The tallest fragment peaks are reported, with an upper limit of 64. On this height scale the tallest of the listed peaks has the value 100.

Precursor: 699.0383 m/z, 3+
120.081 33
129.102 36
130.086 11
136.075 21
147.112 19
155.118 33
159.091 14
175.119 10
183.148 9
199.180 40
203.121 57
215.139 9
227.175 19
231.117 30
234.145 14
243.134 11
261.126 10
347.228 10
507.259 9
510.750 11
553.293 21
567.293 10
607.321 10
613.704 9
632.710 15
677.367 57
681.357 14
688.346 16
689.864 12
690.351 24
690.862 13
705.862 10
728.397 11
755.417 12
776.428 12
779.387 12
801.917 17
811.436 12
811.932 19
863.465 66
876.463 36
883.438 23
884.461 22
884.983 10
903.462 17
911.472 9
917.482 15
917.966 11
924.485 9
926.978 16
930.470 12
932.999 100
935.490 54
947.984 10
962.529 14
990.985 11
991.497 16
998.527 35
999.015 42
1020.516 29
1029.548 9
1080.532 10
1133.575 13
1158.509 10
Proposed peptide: VMLENYRNLVSVGLC[Carbamidomethyl]ISK (confident)
Chemical formula: C91H155N25O27S2 | Intensity explained: 46% | Order not shown by the fragments: N5-N8, G13-L14
Ions assigned:
129.102 y(1)-H2O
130.086 y(1)-NH3
136.075 immonium Y
147.112 y(1)
203.121 a(2)
215.139 int. LE-CO
231.117 b(2)
234.145 y(2)
243.134 int. LE
347.228 y(3)
507.259 y(4)
510.750 b(8)^2
567.293 b(9)^2
677.367 y(6)
776.428 y(7)
811.932 y(14)^2
863.465 y(8)
876.463 y(15)^2
924.485 y(16)-NH3^2
932.999 y(16)^2
962.529 y(9)
998.527 y(17)^2
1133.575 b(9)

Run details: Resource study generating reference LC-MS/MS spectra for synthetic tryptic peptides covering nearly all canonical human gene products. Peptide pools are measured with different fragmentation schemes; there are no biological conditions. The sample: run type: standard. The peptide ions were fragmented by HCD. Source: synthetic peptides.